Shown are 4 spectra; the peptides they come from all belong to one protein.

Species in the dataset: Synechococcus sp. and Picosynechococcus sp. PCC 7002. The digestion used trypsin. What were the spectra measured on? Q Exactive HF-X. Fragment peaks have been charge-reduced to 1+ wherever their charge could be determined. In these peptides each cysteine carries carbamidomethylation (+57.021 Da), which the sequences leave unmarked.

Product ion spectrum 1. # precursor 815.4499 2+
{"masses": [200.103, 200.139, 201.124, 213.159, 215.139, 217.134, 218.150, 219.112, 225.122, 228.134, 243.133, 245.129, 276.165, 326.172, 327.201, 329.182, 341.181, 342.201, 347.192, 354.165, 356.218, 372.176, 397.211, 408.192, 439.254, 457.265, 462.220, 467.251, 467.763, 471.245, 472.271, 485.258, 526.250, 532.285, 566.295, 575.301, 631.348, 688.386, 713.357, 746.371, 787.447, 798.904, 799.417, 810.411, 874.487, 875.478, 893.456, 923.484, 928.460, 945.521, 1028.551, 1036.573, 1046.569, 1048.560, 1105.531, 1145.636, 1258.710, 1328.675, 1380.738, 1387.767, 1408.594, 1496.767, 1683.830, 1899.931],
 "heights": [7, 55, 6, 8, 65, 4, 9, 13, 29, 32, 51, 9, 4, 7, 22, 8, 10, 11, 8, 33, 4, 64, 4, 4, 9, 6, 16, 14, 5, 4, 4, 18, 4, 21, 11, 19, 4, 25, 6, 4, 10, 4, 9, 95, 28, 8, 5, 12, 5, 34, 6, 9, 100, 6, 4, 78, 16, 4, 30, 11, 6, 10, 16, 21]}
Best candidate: EIEIVTASVLLDEAK
How sure: confident, 99%
Annotated peaks: y2-H2O (200.14), y2-NH3 (201.12), IV internal (213.16), a2 (215.14), y2 (218.15), b2-H2O (225.12), b2 (243.13), y3-H2O (329.18), EIV internal (342.20), y3 (347.19), b3-H2O (354.17), IEI internal (356.22), b3 (372.18), a4 (457.27), y4 (462.22), b4-H2O (467.25), LLDE internal (471.25), b4 (485.26), y5 (575.30), y6 (688.39), y7 (787.45), y8 (874.49), y9 (945.52), y10-H2O (1028.55), y10 (1046.57), y11 (1145.64), y12 (1258.71), y13 (1387.77)

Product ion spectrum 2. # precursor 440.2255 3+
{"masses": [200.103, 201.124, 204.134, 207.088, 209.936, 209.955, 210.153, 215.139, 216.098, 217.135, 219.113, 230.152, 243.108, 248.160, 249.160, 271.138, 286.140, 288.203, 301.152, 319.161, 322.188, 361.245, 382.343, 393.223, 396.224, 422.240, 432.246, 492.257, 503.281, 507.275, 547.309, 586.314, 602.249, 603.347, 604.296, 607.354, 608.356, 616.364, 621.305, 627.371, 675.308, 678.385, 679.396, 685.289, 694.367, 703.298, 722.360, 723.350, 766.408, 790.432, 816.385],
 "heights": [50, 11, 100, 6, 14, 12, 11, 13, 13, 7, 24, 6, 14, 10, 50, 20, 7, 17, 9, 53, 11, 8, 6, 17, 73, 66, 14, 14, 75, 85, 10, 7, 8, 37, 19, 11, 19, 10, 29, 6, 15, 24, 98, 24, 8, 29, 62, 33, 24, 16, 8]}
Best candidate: DSDRQTLAIDGK
How sure: confident, 99%
Annotated peaks: y2 (204.13), IDG internal (286.14), y3-H2O (301.15), y3 (319.16), y4 (432.25), y5 (503.28), b5 (602.25), y6 (616.36), a6 (675.31), b6-H2O (685.29), b6 (703.30), b7 (816.39)

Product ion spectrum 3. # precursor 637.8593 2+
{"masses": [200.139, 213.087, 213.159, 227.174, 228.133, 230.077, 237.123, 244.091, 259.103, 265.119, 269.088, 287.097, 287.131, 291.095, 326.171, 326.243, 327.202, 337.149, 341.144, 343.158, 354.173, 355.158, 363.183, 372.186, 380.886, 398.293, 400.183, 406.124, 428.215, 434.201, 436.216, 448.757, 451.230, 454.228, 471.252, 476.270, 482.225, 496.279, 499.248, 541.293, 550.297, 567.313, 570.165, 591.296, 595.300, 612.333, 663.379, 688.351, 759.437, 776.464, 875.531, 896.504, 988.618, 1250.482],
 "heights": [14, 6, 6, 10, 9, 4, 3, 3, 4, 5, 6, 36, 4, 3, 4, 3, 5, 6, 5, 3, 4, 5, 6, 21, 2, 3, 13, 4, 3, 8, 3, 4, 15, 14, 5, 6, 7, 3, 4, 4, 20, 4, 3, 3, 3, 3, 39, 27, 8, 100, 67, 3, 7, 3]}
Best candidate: GDNLVLLVFER
How sure: confident, 99%
Annotated peaks: NL-CO internal (200.14), LV internal (213.16), LL internal (227.17), NL internal (228.13), DN internal (230.08), a3 (259.10), b3-H2O (269.09), b3 (287.10), y2-NH3 (287.13), LVL internal (326.24), NLV internal (327.20), DNL internal (343.16), a4 (372.19), b4 (400.18), y3-NH3 (434.20), y3 (451.23), a5 (471.25), b5-NH3 (482.23), b5 (499.25), y4 (550.30), b6 (612.33), y5 (663.38), y6-NH3 (759.44), y6 (776.46), y7 (875.53), y8 (988.62)

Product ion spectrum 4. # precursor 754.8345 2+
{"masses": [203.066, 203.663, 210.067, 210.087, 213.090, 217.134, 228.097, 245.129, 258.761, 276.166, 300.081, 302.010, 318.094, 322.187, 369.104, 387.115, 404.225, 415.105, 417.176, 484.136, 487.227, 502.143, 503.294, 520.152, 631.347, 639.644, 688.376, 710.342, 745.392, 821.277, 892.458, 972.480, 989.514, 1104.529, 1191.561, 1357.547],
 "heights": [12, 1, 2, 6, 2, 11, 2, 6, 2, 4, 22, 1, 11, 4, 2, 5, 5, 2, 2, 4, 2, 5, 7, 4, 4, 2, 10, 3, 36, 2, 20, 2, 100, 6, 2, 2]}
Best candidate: DSDSDPFGGQVQTR
How sure: confident, 99%
Annotated peaks: b2 (203.07), PF-CO internal (217.13), PF internal (245.13), y2 (276.17), b3-H2O (300.08), b3 (318.09), b4-H2O (387.12), y3 (404.23), DPFG internal (417.18), PFGGQ internal (487.23), b5-H2O (502.14), y4 (503.29), b5 (520.15), y5 (631.35), y6 (688.38), y7 (745.39), y8 (892.46), y9-NH3 (972.48), y9 (989.51), y10 (1104.53), y11 (1191.56)

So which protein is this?
DNA-directed RNA polymerase subunit beta' (rpoC2, B1XHW1, Picosynechococcus sp.).

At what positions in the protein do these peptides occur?
EIEIVTASVLLDEAK (531-545), DSDSDPFGGQVQTR (839-852), DSDRQTLAIDGK (898-909), GDNLVLLVFER (971-981).

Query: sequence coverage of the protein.
The covered part amounts to 52 of 1331 residues (4%).